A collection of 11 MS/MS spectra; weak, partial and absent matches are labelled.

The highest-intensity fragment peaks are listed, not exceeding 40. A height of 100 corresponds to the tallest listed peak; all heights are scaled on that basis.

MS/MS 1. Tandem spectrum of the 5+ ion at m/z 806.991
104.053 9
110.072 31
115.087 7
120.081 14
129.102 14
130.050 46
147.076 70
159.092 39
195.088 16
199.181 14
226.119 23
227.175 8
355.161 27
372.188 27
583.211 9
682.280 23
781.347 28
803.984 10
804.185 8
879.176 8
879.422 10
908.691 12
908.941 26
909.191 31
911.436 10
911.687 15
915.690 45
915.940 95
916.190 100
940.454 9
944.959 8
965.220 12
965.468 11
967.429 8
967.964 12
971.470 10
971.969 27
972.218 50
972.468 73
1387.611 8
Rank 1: HGTDDGVVWMNWKGSWYSMRKMSMKIRPFFPQQ
How sure: 60%
Measured neutral mass: 4029.919 Da
Labelled peaks:
* 147.076 = y(1) +Q
* 372.188 = y(3) +PQ
* 195.088 = b(2) +HG
* 583.211 = b(6)
* 682.280 = b(7) +V
* 781.347 = b(8) +V
* 967.429 = b(9) +W
* 130.050 = y(1)-17
* 355.161 = y(3)-17
* 104.053 = imm M
* 110.072 = imm H
* 120.081 = imm F
* 159.092 = imm W

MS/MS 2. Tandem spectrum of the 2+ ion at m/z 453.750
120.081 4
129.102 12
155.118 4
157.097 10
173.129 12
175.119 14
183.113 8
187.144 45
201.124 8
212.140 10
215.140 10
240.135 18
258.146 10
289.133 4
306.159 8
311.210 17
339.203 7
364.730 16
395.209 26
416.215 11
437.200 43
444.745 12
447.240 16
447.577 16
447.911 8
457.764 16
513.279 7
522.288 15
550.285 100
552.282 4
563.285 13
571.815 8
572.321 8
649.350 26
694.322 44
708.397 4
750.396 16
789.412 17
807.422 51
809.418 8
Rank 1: VGTVIMMR
How sure: 99%
Modifications: none; Calculated mass: 905.4827 Da; Backbone bonds with an ion: 7 of 7; Protein: Hippocalcin-like protein 4 (HPCAL4, Q9UM19); Residues: 132-139; Protein's organism: Homo sapiens; Measured neutral mass: 905.485 Da
Labelled peaks:
* 175.119 = y(1) +R
* 306.159 = y(2) +M
* 437.200 = y(3) +M
* 550.285 = y(4) +I
* 649.350 = y(5) +V
* 750.396 = y(6) +T
* 807.422 = y(7) +G
* 157.097 = b(2) +VG
* 258.146 = b(3) +T
* 289.133 = y(2)-17
* 789.412 = y(7)-18
* 395.209 = y(7)-18^2
* 240.135 = b(3)-18
* 339.203 = b(4)-18
* 129.102 = a(2)
* 444.745 = p-18^2
* 173.129 = internal TV-28
* 183.113 = internal TV-18
* 201.124 = internal TV

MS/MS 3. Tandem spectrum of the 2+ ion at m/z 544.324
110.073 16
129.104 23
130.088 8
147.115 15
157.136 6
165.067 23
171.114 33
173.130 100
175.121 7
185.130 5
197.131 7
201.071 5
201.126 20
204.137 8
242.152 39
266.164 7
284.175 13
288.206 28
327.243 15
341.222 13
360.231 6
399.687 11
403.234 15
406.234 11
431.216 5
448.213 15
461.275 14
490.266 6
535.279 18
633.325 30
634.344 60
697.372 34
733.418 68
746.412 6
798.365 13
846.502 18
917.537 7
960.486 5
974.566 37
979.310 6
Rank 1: IGAIVVETSAK
How sure: 99%
Modifications: none; Calculated mass: 1086.6285 Da; Backbone bonds with an ion: 8 of 10; Protein: Ras-related protein Rab-31 (RAB31, Q13636); Residues: 141-151; Protein's organism: Homo sapiens; Measured neutral mass: 1086.633 Da
Labelled peaks:
* 147.115 = y(1) +K
* 406.234 = y(4) +TSA
* 535.279 = y(5) +E
* 634.344 = y(6) +V
* 733.418 = y(7) +V
* 846.502 = y(8) +I
* 917.537 = y(9) +A
* 974.566 = y(10) +G
* 171.114 = b(2) +IG
* 242.152 = b(3) +A
* 129.104 = y(1)-18
* 130.088 = y(1)-17
* 201.126 = y(2)-17
* 157.136 = internal AI-28
* 185.130 = internal AI
* 341.222 = internal GAIV

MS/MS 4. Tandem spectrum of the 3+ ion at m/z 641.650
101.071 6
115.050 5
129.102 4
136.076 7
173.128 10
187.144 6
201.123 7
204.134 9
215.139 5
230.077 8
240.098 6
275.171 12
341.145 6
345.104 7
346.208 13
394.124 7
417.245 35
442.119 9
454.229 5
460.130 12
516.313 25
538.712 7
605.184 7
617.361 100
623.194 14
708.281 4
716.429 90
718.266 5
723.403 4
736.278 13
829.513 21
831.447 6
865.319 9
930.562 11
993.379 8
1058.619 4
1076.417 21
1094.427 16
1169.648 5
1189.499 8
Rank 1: GGDDDYIEQTLVTVAAAGK
How sure: 99%
Modifications: none; Calculated mass: 1921.9269 Da; Backbone bonds with an ion: 16 of 18; Protein: Transcriptional repressor protein YY1 (YY1, P25490); Residues: 140-158; Protein's organism: Homo sapiens; Measured neutral mass: 1921.928 Da
Labelled peaks:
* 204.134 = y(2) +GK
* 275.171 = y(3) +A
* 346.208 = y(4) +A
* 417.245 = y(5) +A
* 516.313 = y(6) +V
* 617.361 = y(7) +T
* 716.429 = y(8) +V
* 829.513 = y(9) +L
* 930.562 = y(10) +T
* 1058.619 = y(11) +Q
* 115.050 = b(2) +GG
* 230.077 = b(3) +D
* 345.104 = b(4) +D
* 460.130 = b(5) +D
* 623.194 = b(6) +Y
* 736.278 = b(7) +I
* 865.319 = b(8) +E
* 993.379 = b(9) +Q
* 1094.427 = b(10) +T
* 129.102 = y(1)-18
* 1169.648 = y(12)-18
* 723.403 = y(14)-18^2
* 442.119 = b(5)-18
* 605.184 = b(6)-18
* 718.266 = b(7)-18
* 1076.417 = b(10)-18
* 1189.499 = b(11)-18
* 708.281 = a(7)
* 173.128 = internal VT-28
* 187.144 = internal TL-28
* 201.123 = internal VT
* 215.139 = internal TL
* 394.124 = internal DDY
* 101.071 = imm Q
* 136.076 = imm Y

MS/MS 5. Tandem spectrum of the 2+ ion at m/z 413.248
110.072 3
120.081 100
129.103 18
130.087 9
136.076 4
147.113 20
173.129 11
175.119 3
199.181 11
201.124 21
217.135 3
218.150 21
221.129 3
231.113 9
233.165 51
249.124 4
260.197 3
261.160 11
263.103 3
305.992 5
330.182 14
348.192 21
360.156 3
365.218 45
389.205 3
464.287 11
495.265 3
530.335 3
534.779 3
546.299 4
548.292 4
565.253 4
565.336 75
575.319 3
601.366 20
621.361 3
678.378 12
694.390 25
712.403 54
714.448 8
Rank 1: IFTVFAK
How sure: 99%
Modifications: none; Calculated mass: 824.4796 Da; Backbone bonds with an ion: 6 of 6; Measured neutral mass: 824.481 Da
Labelled peaks:
* 147.113 = y(1) +K
* 218.150 = y(2) +A
* 365.218 = y(3) +F
* 464.287 = y(4) +V
* 565.336 = y(5) +T
* 712.403 = y(6) +F
* 261.160 = b(2) +IF
* 129.103 = y(1)-18
* 130.087 = y(1)-17
* 201.124 = y(2)-17
* 348.192 = y(3)-17
* 694.390 = y(6)-18
* 233.165 = a(2)
* 221.129 = internal FT-28
* 231.113 = internal FT-18
* 249.124 = internal FT
* 120.081 = imm F

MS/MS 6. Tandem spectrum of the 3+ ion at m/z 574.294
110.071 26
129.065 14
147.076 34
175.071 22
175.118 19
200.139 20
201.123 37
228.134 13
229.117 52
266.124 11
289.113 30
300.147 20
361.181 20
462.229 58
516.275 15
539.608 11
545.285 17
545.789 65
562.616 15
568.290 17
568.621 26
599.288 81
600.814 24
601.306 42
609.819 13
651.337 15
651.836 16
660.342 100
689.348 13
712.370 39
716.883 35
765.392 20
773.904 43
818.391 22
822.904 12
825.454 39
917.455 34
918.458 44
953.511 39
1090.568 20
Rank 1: SSNLTQHQLLHTGER
How sure: 99%
Modifications: none; Calculated mass: 1719.8652 Da; Backbone bonds with an ion: 13 of 14; Measured neutral mass: 1719.860 Da
Labelled peaks:
* 175.118 = y(1) +R
* 361.181 = y(3) +GE
* 462.229 = y(4) +T
* 599.288 = y(5) +H
* 300.147 = y(5)^2
* 712.370 = y(6) +L
* 825.454 = y(7) +L
* 953.511 = y(8) +Q
* 1090.568 = y(9) +H
* 545.789 = y(9)^2
* 609.819 = y(10)^2 +Q
* 660.342 = y(11)^2 +T
* 716.883 = y(12)^2 +L
* 773.904 = y(13)^2 +N
* 516.275 = y(13)^3
* 545.285 = y(14)^3 +S
* 175.071 = b(2) +SS
* 289.113 = b(3) +N
* 600.814 = y(10)-18^2
* 601.306 = y(10)-17^2
* 651.337 = y(11)-18^2
* 765.392 = y(13)-17^2
* 147.076 = a(2)
* 568.290 = p-18^3
* 568.621 = p-17^3
* 200.139 = internal NL-28
* 228.134 = internal NL
* 266.124 = internal QH
* 110.071 = imm H
* 651.836 = y(11)-18^2 iso1

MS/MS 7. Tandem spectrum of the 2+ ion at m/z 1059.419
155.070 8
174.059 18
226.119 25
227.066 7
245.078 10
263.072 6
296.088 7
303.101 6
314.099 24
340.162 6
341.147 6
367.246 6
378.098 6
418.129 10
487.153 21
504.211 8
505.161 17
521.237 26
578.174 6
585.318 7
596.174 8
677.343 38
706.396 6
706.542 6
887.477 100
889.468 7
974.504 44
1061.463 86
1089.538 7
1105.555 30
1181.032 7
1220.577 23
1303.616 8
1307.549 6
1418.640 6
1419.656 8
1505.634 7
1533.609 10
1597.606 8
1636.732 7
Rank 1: [+42.0106]-MEDSMDM[+15.9949]DMSPLRPQNY
How sure: 75%
Other possibilities: [+42.0106]-MEDSM[+15.9949]DMDMSPLRPQNY (prob. 25%)
The doubt is over which residue is modified.
Protein: Nucleophosmin (NPM1, P06748); Residues: 1-17; Protein's organism: Homo sapiens; Measured neutral mass: 2116.823 Da
Labelled peaks (best match):
* 521.237 = y(4)
* 677.343 = y(5) +R
* 887.477 = y(7) +PL
* 974.504 = y(8) +S
* 1105.555 = y(9) +M
* 1220.577 = y(10) +D
* 174.059 = b(1) +[+42.0106]-M
* 303.101 = b(2) +E
* 418.129 = b(3) +D
* 505.161 = b(4) +S
* 1597.606 = b(13)
* 504.211 = y(4)-17
* 1303.616 = y(11)-64
* 1418.640 = y(12)-64
* 487.153 = b(4)-18
* 1533.609 = b(13)-64
* 226.119 = internal PQ
* 227.066 = internal ED-18
* 245.078 = internal ED
* 263.072 = internal DM[+15.9949]
* 340.162 = internal PQN
* 367.246 = internal PLR
* 378.098 = internal DM[+15.9949]D

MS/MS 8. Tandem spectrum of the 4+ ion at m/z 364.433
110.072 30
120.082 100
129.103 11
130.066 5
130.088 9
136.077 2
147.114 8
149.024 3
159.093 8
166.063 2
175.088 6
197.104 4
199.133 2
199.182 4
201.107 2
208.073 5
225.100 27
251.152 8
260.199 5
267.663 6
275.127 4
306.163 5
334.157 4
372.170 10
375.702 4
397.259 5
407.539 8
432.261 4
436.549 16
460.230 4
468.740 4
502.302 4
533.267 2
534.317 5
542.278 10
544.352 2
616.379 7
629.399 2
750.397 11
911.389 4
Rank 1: FSHFWSEHHLK
How sure: 99%
Modifications: none; Calculated mass: 1453.6891 Da; Backbone bonds with an ion: 9 of 10; Protein: Probable guanine nucleotide exchange factor MCF2L2 (MCF2L2, Q86YR7); Residues: 305-315; Protein's organism: Homo sapiens; Measured neutral mass: 1453.703 Da
Labelled peaks:
* 147.114 = y(1) +K
* 260.199 = y(2) +L
* 397.259 = y(3) +H
* 199.133 = y(3)^2
* 534.317 = y(4) +H
* 267.663 = y(4)^2
* 750.397 = y(6) +SE
* 375.702 = y(6)^2
* 468.740 = y(7)^2 +W
* 542.278 = y(8)^2 +F
* 407.539 = y(9)^3 +H
* 436.549 = y(10)^3 +S
* 372.170 = b(3) +FSH
* 129.103 = y(1)-18
* 130.088 = y(1)-17
* 460.230 = y(7)-17^2
* 533.267 = y(8)-18^2
* 197.104 = internal SH-28
* 225.100 = internal SH
* 251.152 = internal HL
* 275.127 = internal HH
* 306.163 = internal FW-28
* 334.157 = internal FW
* 110.072 = imm H
* 120.082 = imm F
* 159.093 = imm W

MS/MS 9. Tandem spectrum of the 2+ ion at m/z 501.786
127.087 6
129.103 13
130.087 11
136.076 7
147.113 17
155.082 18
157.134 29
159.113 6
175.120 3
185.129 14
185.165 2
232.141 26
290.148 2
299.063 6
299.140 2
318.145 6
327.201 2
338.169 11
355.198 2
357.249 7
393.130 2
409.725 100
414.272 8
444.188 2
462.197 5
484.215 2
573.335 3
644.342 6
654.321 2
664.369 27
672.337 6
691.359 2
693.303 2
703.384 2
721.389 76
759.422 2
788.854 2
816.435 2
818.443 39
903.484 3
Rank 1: IAPGYSGPLK
How sure: 99%
Modifications: none; Calculated mass: 1001.5546 Da; Backbone bonds with an ion: 6 of 9; Protein: Myozenin-2 (MYOZ2, Q9NPC6); Residues: 123-132; Protein's organism: Homo sapiens; Measured neutral mass: 1001.557 Da
Labelled peaks:
* 147.113 = y(1) +K
* 357.249 = y(3) +PL
* 414.272 = y(4) +G
* 664.369 = y(6) +YS
* 721.389 = y(7) +G
* 818.443 = y(8) +P
* 409.725 = y(8)^2
* 185.129 = b(2) +IA
* 129.103 = y(1)-18
* 130.087 = y(1)-17
* 703.384 = y(7)-18
* 157.134 = a(2)
* 127.087 = internal PG-28
* 155.082 = internal PG
* 318.145 = internal PGY
* 355.198 = internal SGPL
* 462.197 = internal PGYSG
* 136.076 = imm Y

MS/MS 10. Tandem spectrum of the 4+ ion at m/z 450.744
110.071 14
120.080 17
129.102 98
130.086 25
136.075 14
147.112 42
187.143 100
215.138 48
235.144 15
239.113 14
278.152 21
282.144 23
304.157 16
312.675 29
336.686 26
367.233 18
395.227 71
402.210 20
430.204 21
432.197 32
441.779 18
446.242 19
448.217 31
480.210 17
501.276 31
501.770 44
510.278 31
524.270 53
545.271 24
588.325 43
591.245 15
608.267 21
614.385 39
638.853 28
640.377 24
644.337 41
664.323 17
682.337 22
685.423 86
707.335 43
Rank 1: PPSLETGVQDKEMLKK
How sure: 90%
Modifications: none; Calculated mass: 1798.9499 Da; Backbone bonds with an ion: 7 of 15; Protein: Serine/threonine-protein kinase OSR1 (OXSR1, O95747); Residues: 244-259; Protein's organism: Homo sapiens; Measured neutral mass: 1798.947 Da
Labelled peaks:
* 147.112 = y(1) +K
* 510.278 = y(8)^2
* 588.325 = y(10)^2 +GV
* 638.853 = y(11)^2 +T
* 282.144 = b(3) +PPS
* 395.227 = b(4) +L
* 524.270 = b(5) +E
* 682.337 = b(7) +TG
* 129.102 = y(1)-18
* 130.086 = y(1)-17
* 501.276 = y(8)-18^2
* 501.770 = y(8)-17^2
* 664.323 = b(7)-18
* 367.233 = a(4)
* 446.242 = p-18^4

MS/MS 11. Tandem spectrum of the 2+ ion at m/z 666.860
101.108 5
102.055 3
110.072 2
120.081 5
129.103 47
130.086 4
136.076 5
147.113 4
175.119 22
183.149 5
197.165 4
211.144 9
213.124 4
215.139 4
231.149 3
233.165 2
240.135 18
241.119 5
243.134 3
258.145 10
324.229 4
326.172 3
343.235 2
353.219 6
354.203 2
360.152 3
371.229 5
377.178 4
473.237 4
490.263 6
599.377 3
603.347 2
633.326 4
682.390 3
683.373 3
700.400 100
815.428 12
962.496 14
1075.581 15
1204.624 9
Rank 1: KELFDPIISDR
How sure: 99%
Modifications: none; Calculated mass: 1331.7085 Da; Backbone bonds with an ion: 9 of 10; Protein: Creatine kinase M-type (CKM, P06732); Residues: 86-96; Protein's organism: Homo sapiens; Measured neutral mass: 1331.705 Da
Labelled peaks:
* 175.119 = y(1) +R
* 377.178 = y(3) +SD
* 490.263 = y(4) +I
* 603.347 = y(5) +I
* 700.400 = y(6) +P
* 815.428 = y(7) +D
* 962.496 = y(8) +F
* 1075.581 = y(9) +L
* 1204.624 = y(10) +E
* 258.145 = b(2) +KE
* 371.229 = b(3) +L
* 633.326 = b(5) +FD
* 360.152 = y(3)-17
* 473.237 = y(4)-17
* 682.390 = y(6)-18
* 683.373 = y(6)-17
* 240.135 = b(2)-18
* 241.119 = b(2)-17
* 353.219 = b(3)-18
* 354.203 = b(3)-17
* 101.108 = a(1)
* 343.235 = a(3)
* 183.149 = internal PI-28
* 211.144 = internal PI
* 215.139 = internal EL-28
* 243.134 = internal EL
* 324.229 = internal PII
* 326.172 = internal DPI
* 102.055 = imm E
* 120.081 = imm F

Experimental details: Derived from Homo sapiens. The technique used to fragment the peptides was HCD.